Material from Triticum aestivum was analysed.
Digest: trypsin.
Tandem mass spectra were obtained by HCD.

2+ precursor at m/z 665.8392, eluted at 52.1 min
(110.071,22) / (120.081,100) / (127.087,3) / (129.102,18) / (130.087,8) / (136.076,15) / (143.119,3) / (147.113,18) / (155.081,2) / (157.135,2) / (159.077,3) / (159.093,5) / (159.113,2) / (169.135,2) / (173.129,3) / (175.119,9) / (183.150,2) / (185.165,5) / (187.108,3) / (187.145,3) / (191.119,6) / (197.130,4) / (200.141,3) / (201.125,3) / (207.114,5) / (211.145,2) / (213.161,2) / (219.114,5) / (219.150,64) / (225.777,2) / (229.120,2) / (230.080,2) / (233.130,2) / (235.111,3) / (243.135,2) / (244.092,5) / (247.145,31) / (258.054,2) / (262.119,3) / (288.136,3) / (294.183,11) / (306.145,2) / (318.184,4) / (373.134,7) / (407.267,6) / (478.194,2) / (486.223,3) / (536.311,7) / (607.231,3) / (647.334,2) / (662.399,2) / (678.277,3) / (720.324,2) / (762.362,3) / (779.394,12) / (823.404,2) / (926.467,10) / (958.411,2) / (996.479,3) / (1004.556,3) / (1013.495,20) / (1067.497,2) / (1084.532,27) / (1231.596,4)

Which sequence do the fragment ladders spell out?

With m/z 665.8392 and charge 2+, the precursor has a neutral mass of 1329.664 Da.

Take water plus a proton (19.018) as the start and read the y series from the C-terminus:
y1 147.113: +128.095 = K
y2 294.183: +147.070 = F
y3 407.267: +113.084 = L/I
y4 536.311: +129.044 = E
y6 779.394: +243.083 = possibly D + Q, or E + N, or G + W (order not shown)
y7 926.467: +147.073 = F
y8 1013.495: +87.028 = S
y9 1084.532: +71.037 = A
y10 1231.596: +147.064 = F
Gap between the last y ion and the whole peptide (MH+): 99.08 = V

b series, reading in from the N-terminus, initial value a proton (1.007):
b2 247.145: +246.138 = possibly F + V (order not shown)
b3 318.184: +71.039 = A

Result: VFASF{243.083}ELFK, incomplete where a mass is shown. Each L may be isoleucine.

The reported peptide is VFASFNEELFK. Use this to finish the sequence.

NE weighs 243.086, for the gap of 243.083.
The peptide's calculated mass is 1329.661 Da.

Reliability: 99%
Peaks accounted for: Imm-F at 120.081, a2 at 219.150, b2 at 247.145, y9 at 1084.532, y8 at 1013.495, y1-H2O at 129.102, y1 at 147.113, y6 at 779.394, y2 at 294.183, y7 at 926.467, y1-NH3 at 130.087, int(NEE) at 373.134, y4 at 536.311, int(FA-CO) at 191.119, y3 at 407.267, int(NE) at 244.092, int(FA) at 219.114, y10 at 1231.596, b3 at 318.184, int(NEEL) at 486.223, int(FAS-H2O) at 288.136, int(AS) at 159.077, int(FN) at 262.119, y6-NH3 at 762.362, y8-NH3 at 996.479, y5-H2O at 647.334, int(FAS) at 306.145, int(EL) at 243.135, int(SFNE) at 478.194, y9-NH3 at 1067.497